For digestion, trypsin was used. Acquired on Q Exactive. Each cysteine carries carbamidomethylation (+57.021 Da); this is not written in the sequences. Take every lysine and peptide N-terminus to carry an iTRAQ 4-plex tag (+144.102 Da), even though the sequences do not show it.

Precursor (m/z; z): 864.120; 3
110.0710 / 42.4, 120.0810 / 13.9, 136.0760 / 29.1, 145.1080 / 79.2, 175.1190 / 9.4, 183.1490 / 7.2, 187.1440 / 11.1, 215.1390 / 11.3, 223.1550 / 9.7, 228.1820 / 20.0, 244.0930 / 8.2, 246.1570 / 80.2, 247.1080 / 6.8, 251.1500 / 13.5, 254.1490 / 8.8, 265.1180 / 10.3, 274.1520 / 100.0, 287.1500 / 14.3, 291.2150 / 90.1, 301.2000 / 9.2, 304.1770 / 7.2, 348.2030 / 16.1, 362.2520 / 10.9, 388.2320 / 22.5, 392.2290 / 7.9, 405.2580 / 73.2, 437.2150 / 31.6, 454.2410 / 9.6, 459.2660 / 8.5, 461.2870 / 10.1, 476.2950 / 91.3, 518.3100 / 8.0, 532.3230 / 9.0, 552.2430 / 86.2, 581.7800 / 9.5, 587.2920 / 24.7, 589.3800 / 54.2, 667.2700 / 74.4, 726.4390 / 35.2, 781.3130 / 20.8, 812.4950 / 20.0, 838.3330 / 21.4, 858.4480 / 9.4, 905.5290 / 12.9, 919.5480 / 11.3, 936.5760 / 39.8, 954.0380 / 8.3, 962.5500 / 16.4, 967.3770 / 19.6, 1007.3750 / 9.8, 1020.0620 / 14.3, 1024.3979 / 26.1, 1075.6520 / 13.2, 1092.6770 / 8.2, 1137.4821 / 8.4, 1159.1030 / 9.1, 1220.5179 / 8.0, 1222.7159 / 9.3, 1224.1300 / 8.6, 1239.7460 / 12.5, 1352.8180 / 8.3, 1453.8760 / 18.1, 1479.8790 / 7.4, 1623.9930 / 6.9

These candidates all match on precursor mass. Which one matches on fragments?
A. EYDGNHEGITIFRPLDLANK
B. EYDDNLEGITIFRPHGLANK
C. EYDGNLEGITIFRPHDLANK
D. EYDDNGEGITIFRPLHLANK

EYDDNGEGITIFRPLHLANK, choice D. Number of matched b and y ions: 9 for A, 14 for B, 9 for C and 25 for D.

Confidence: almost certain, 99%
Fragment annotation: imm H 110.0710; imm F 120.0810; imm Y 136.0760; tag ion 145.1080; IT-CO internal 187.1440; IT internal 215.1390; LH-CO internal 223.1550; GEG internal 244.0930; a1 246.1570; LH internal 251.1500; b1 274.1520; y1 291.2150; FR internal 304.1770; PLH internal 348.2030; y2-NH3 388.2320; y2 405.2580; b2 437.2150; y3-NH3 459.2660; PLHL internal 461.2870; y3 476.2950; TIFR internal 518.3100; PLHLA internal 532.3230; b3 552.2430; y4 589.3800; b4 667.2700; y5 726.4390; b5 781.3130; y13++ 812.4950; b6 838.3330; parent-NH3+++ 858.4480; y15++ 905.5290; y7-NH3 919.5480; y7 936.5760; y16-NH3++ 954.0380; y16++ 962.5500; b7 967.3770; b8-NH3 1007.3750; y17++ 1020.0620; b8 1024.3979; y8-NH3 1075.6520; y8 1092.6770; b9 1137.4821; y19++ 1159.1030; b10-H2O 1220.5179; y9-NH3 1222.7159; y9 1239.7460; y10 1352.8180; y11 1453.8760; y13 1623.9930